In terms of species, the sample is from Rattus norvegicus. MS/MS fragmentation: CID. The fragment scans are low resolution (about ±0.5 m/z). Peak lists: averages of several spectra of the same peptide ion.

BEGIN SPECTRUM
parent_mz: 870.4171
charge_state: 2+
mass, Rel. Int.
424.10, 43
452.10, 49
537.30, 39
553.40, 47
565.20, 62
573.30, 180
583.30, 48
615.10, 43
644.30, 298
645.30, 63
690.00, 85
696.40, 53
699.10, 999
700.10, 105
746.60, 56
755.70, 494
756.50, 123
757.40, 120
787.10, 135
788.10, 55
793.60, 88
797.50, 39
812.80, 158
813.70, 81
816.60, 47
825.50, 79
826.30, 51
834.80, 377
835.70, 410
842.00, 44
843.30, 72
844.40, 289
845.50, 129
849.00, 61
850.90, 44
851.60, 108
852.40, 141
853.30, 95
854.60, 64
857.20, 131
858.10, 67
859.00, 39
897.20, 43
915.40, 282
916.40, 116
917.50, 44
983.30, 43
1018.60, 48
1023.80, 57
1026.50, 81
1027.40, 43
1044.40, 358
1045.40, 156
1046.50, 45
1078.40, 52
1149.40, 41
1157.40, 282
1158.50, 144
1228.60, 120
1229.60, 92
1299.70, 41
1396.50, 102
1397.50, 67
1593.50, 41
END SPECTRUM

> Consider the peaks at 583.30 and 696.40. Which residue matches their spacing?
Gap: 113.10 | Match: leucine or isoleucine (L/I) | Residue mass: 113.08

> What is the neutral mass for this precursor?
1738.820 Da, found by subtracting 1.00728 from the m/z and multiplying the difference by 2.

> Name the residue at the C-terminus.
The residue is lysine (K).

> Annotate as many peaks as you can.
565.20 (b6-18); 573.30 (y4); 583.30 (b6); 644.30 (y5); 645.30 (y5 13C); 690.00 (y13-18^2+); 696.40 (b7); 699.10 (y13^2+); 755.70 (y14^2+); 757.40 (y6); 812.80 (y15^2+); 825.50 (b8); 844.40 (y7); 845.50 (y7 13C); 915.40 (y8); 916.40 (y8 13C); 1026.50 (y9-18); 1044.40 (y9); 1045.40 (y9 13C); 1228.60 (y11); 1229.60 (y11 13C)

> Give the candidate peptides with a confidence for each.
1. DDLPAALEASIAC[Carbamidomethyl]HEK	0.99

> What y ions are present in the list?
y4, y5, y6, y7, y8, y9, y11, y13, y14 and y15.

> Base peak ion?
m/z: 699.10 | Ion: y13^2+ | Description: the last 13 residues (PAALEASIACHEK), charge 2+